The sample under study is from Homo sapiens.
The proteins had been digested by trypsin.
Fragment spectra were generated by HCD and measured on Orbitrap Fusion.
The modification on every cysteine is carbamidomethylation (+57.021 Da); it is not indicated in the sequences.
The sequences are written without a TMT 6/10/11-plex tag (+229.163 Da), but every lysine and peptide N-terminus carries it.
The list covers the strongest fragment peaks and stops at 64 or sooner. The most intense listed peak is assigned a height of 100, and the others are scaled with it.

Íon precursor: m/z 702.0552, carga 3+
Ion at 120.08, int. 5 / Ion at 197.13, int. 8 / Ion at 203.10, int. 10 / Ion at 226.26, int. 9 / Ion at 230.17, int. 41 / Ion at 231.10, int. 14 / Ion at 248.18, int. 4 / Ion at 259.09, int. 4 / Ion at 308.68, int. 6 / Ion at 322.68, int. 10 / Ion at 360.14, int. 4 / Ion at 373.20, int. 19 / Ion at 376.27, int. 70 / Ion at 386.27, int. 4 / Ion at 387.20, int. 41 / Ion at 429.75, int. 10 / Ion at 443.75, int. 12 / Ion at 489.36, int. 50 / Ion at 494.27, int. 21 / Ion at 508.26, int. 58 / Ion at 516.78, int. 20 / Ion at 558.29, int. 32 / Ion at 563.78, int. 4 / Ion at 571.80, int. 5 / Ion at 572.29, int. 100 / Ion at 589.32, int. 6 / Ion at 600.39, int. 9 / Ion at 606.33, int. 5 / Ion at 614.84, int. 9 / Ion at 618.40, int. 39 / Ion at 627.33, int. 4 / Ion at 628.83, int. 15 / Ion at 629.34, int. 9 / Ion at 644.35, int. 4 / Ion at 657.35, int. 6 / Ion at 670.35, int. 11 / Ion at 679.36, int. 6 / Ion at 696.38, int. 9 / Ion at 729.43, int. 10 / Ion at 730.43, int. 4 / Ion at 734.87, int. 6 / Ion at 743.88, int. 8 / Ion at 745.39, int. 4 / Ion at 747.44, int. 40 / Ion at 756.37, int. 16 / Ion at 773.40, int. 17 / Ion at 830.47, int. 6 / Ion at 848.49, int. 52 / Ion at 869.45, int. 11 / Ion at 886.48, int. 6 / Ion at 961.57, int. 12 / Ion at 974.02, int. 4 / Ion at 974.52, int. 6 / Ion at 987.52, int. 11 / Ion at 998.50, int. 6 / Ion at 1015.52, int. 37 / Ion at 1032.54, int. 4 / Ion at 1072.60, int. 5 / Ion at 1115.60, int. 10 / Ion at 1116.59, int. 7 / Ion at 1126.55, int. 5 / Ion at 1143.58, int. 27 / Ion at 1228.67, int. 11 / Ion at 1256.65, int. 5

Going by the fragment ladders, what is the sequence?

Precursor neutral mass is 2103.144 Da (m/z 702.0552, charge state 3+).

y ladder, starting at 19.018 for water plus a proton, read from the C-terminus:
y1 376.27: +357.25 = K(+229.16)
y2 489.36: +113.09 = L/I
y3 618.40: +129.04 = E
y4 747.44: +129.04 = E
y5 848.49: +101.05 = T
y6 961.57: +113.08 = L/I
Subtracting the last y ion from MH+: 1142.58 = residues not identified by this step

The b ions, taken from the N-terminus, build up from a proton (1.007):
b1 386.27: +385.26 = R with the terminal +229.16
b3 644.35: +258.08 = a gap consistent with E + E
b4 773.40: +129.05 = E
b5 886.48: +113.08 = L/I
b6 1015.52: +129.04 = E
b7 1143.58: +128.06 = Q
b8 1256.65: +113.07 = L/I

These steps get as far as R[258.08]ELEQLTEELK, leaving the gaps open. Leu and Ile weigh the same, so both are written L.

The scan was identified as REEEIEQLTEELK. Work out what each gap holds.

The gap of 258.08 is EE, calculated 258.085.
The whole peptide comes to 2103.147 Da, against 2103.144 measured.

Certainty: confident, 99%
Matched peaks: internal-TE-CO (203.10); intact tag (230.17); internal-TE (231.10); internal-EE (259.09); b3++ (322.68); internal-TEE (360.14); y1 (376.27); b1 (386.27); b4++ (387.20); b5++ (443.75); y2 (489.36); b6++ (508.26); b7-NH3++ (563.78); b7++ (572.29); y3-H2O (600.39); y3 (618.40); b3-NH3 (627.33); b8++ (628.83); b3 (644.35); b9-H2O++ (670.35); b9++ (679.36); prec-NH3+++ (696.38); y4-H2O (729.43); b10-H2O++ (734.87); b10++ (743.88); y4 (747.44); b4-NH3 (756.37); b4 (773.40); y5-H2O (830.47); y5 (848.49); b5-NH3 (869.45); b5 (886.48); y6 (961.57); a6 (987.52); b6-NH3 (998.50); b6 (1015.52); y7-NH3 (1072.60); b7-NH3 (1126.55); b7 (1143.58); a8 (1228.67); b8 (1256.65)